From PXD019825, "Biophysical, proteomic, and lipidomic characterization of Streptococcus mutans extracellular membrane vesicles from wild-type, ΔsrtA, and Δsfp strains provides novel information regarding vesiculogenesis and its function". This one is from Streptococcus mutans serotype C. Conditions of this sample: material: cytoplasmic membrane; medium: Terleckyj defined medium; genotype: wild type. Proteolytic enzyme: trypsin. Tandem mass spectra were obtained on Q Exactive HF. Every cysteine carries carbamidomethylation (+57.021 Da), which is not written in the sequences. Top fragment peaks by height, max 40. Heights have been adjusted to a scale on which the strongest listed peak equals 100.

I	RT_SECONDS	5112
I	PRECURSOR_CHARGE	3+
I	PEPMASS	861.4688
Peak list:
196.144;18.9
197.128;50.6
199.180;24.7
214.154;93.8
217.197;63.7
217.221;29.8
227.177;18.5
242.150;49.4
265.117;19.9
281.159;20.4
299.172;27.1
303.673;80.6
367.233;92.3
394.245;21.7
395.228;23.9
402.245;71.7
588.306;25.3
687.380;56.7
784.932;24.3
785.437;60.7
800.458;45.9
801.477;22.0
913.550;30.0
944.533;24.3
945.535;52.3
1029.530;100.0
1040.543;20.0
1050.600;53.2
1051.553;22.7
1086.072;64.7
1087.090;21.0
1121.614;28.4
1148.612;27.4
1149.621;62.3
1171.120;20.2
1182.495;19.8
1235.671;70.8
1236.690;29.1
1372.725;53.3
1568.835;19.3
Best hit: QIGILGGNFNPVHNAHLLVADQVR
Estimated confidence: confident, 99%
Mods: none
Chemical formula: C115H184N36O32
Calculated mass: 2581.3877 Da
Explained intensity: 56%
Bond coverage: 13 of 23
Organism: Streptococcus mutans
Order taken from the database: Q1-I2, G6-N10, P11-V12, N14-A15, A20-D21, Q22-R24
Fragment assignments:
197.13	PV internal
214.15	a2
242.15	b2
281.16	b3-H2O
299.17	b3
394.25	b4-H2O
395.23	b4-NH3
402.25	y3
588.31	y5
687.38	y6
784.93	y14++
800.46	y7
913.55	y8
1029.53	y19++
1050.60	y9
1086.07	y20++
1171.12	y22++
1235.67	y11
1372.73	y12
1568.84	y14